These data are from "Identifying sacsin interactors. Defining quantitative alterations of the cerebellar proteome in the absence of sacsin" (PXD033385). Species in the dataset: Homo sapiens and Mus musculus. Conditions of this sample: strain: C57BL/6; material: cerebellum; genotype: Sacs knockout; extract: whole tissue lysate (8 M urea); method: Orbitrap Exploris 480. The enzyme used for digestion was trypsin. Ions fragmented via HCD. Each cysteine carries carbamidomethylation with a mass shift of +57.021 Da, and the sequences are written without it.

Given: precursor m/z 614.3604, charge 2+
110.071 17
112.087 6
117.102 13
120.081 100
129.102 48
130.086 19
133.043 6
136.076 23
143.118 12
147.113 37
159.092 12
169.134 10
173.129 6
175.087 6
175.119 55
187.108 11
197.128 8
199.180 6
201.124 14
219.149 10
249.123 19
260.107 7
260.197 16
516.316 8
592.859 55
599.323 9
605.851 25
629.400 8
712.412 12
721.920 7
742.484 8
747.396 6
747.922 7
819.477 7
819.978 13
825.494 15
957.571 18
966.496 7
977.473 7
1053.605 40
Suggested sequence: [+43.0058]-ARSQLLILDR
Confidence: 0.60
Also possible: something unlisted (0.40)
Measured neutral mass: 1226.706 Da
What each peak is:
| m/z | ion |
|---|---|
| 175.119 | y1 |
| 1053.605 | b9 |
| 605.851 | precursor-NH3²⁺ |
| 957.571 | y8 |
| 825.494 | b7 |
| 712.412 | b6 |
| 599.323 | b5 |
| 742.484 | y6 |
| 516.316 | y4 |
| 629.400 | y5 |
| 112.087 | imm R-NH3 |